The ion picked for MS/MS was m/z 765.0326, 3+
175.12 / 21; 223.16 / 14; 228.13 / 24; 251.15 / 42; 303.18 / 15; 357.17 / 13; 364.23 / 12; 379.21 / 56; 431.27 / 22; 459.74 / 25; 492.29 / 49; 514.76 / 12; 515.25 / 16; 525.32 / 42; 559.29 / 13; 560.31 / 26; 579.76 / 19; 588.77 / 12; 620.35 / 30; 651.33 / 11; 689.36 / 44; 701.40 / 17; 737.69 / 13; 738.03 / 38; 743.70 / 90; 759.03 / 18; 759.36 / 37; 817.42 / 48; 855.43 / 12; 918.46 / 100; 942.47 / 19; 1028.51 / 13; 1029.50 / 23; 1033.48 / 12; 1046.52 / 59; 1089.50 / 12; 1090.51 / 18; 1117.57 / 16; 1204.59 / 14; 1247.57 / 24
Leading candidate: LNELRDNSM(ox)SAQTQEEKQR (almost certain)
Matched intensity: 71% | Bond coverage: 15 of 18 | Source protein: EGF-like domain-containing protein (LOC127374539, A0A8C4H5Z3) | Residues: 162-180
Ion assignments: [(175.12, "y1"), (303.18, "y2"), (431.27, "y3"), (560.31, "y4"), (689.36, "y5"), (817.42, "y6"), (918.46, "y7"), (459.74, "y7^2"), (1046.52, "y8"), (1117.57, "y9"), (559.29, "y9^2"), (1204.59, "y10"), (1033.48, "y17^2"), (1090.51, "y18^2"), (228.13, "b2"), (357.17, "b3"), (855.43, "b7"), (942.47, "b8"), (1089.50, "b9"), (588.77, "b10^2"), (1247.57, "b11"), (1028.51, "y8-H2O"), (1029.50, "y8-NH3"), (514.76, "y8-H2O^2"), (515.25, "y8-NH3^2"), (579.76, "b10-H2O^2"), (743.70, "p-CH4SO^3"), (759.03, "p-H2O^3"), (759.36, "p-NH3^3")]

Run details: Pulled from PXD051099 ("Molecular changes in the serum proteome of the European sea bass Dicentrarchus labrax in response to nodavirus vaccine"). The sample was taken from Dicentrarchus labrax. Conditions of this sample: material: blood serum. Enzyme: trypsin. Spectra from Orbitrap Exploris 480.